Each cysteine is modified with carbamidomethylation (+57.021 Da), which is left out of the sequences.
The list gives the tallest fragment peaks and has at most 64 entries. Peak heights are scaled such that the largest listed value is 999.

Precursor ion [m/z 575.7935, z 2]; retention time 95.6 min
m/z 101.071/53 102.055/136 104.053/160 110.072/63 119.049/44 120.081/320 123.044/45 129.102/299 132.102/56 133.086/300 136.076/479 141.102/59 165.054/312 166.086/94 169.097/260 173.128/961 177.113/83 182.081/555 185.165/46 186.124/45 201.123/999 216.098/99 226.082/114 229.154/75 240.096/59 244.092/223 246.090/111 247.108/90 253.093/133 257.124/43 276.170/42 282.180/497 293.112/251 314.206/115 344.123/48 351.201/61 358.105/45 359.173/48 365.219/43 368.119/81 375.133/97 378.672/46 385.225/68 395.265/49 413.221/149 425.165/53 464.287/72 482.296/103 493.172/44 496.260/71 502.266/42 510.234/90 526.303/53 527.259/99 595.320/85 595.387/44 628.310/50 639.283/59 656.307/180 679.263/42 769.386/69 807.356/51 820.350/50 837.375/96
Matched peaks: 182.081 (y1 +Y); 425.165 (y3 +NE); 837.375 (y7); 201.123 (b2 +TV); 314.206 (b3 +L); 482.296 (b5 +PA); 595.387 (b6 +L); 293.112 (y2-H2O); 820.350 (y7-NH3); 464.287 (b5-H2O); 173.128 (a2); 141.102 (PA-CO internal); 169.097 (PA internal); 216.098 (NE-CO internal); 226.082 (NE-H2O internal); 244.092 (NE internal); 246.090 (MN internal); 282.180 (LPA internal); 359.173 (LMN internal); 375.133 (MNE internal); 395.265 (LPAL internal); 413.221 (PALM internal); 656.307 (PALMNE internal); 102.055 (E immonium); 104.053 (M immonium); 136.076 (Y immonium)
Match: TVLPALMNEY
Confidence in the match: very high, 99%
PTMs: none
Chemical formula: C52H83N11O16S
Calculated monoisotopic mass: 1149.5740 Da
Precursor mass error: -1.3 ppm
Matched intensity: 64%
Bond coverage: 6 of 9
Protein's organism: Homo sapiens
Neutral mass: 1149.572 Da
Residues the ladder does not order: T1-V2, P4-A5, N8-E9

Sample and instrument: Organism of origin: Homo sapiens. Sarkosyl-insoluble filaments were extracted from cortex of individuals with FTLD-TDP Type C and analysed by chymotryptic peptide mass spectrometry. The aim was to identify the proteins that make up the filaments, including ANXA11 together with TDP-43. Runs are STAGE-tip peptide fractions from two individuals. Recorded for this sample: material: prefrontal cortex, sarkosyl-insoluble filament extract; clinical group: FTLD-TDP type C; extract: sarkosyl-insoluble, chymotrypsin digest; fraction: 4. Peptides were generated by digestion with chymotrypsin. MS/MS on Q Exactive Plus, fragmentation by HCD.